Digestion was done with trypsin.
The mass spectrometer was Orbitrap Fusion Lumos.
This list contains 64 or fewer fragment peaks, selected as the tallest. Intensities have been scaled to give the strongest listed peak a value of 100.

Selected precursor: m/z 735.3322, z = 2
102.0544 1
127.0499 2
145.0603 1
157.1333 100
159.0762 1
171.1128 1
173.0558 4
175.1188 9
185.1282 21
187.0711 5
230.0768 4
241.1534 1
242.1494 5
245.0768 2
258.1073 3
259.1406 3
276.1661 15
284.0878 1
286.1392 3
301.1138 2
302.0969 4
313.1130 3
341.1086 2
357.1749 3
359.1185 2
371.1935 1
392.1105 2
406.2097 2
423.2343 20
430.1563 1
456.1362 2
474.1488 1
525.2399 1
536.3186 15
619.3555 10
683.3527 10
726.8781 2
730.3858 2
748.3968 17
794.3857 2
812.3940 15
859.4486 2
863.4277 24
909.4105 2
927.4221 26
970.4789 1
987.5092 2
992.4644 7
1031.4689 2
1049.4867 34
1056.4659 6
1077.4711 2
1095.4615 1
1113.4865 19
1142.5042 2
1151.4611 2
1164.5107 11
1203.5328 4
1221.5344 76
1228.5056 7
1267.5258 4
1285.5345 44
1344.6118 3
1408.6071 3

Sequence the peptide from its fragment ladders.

The precursor sits at m/z 735.3322 with charge 2+, so the neutral mass is 1468.650 Da.

y series from the C-terminal end, starting value H2O + H+ (19.018):
y1 175.1188: +156.1010 = R
y2 276.1661: +101.0473 = T
y3 423.2343: +147.0682 = F
y4 536.3186: +113.0843 = L/I
y5 683.3527: +147.0341 = M(+15.99)
y6 812.3940: +129.0413 = E
y7 927.4221: +115.0281 = D
y8 1056.4659: +129.0438 = E
y9 1113.4865: +57.0206 = G
y10 1228.5056: +115.0191 = D
y11 1285.5345: +57.0289 = G
End of the y ladder to MH+: 184.12 = possibly A + L/I (order not shown)

b ladder from the N-terminus, baseline proton = 1.007:
b2 185.1282: +184.1209 = possibly A + L/I (order not shown)
b3 242.1494: +57.0212 = G
b4 357.1749: +115.0255 = D

These singly charged ions give only part of the sequence: (184.1209 Da)GDGEDEM[Oxidation]LFTR. Each L may be isoleucine.

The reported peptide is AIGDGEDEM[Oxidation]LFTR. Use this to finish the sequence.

184.1209 = AI (calculated 184.121)
Whole peptide: calculated 1468.650 Da, measured 1468.650.

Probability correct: 99%
Explained peaks: 175.1188 is y1 | 276.1661 is y2 | 423.2343 is y3 | 536.3186 is y4 | 683.3527 is y5 | 812.3940 is y6 | 927.4221 is y7 | 1056.4659 is y8 | 1113.4865 is y9 | 1228.5056 is y10 | 1285.5345 is y11 | 185.1282 is b2 | 242.1494 is b3 | 357.1749 is b4 | 259.1406 is y2-NH3 | 406.2097 is y3-NH3 | 619.3555 is y5-CH4SO | 748.3968 is y6-CH4SO | 794.3857 is y6-H2O | 863.4277 is y7-CH4SO | 909.4105 is y7-H2O | 992.4644 is y8-CH4SO | 1049.4867 is y9-CH4SO | 1164.5107 is y10-CH4SO | 1221.5344 is y11-CH4SO | 1267.5258 is y11-H2O | 157.1333 is a2 | 145.0603 is internal-GD-CO | 159.0762 is internal-GE-CO | 171.1128 is internal-IG | 173.0558 is internal-GD | 187.0711 is internal-GE | 230.0768 is internal-GDG | 245.0768 is internal-ED | 284.0878 is internal-DGE-H2O | 286.1392 is internal-IGD | 302.0969 is internal-DGE | 359.1185 is internal-GDGE | 392.1105 is internal-DEM[Oxidation] | 102.0544 is immonium E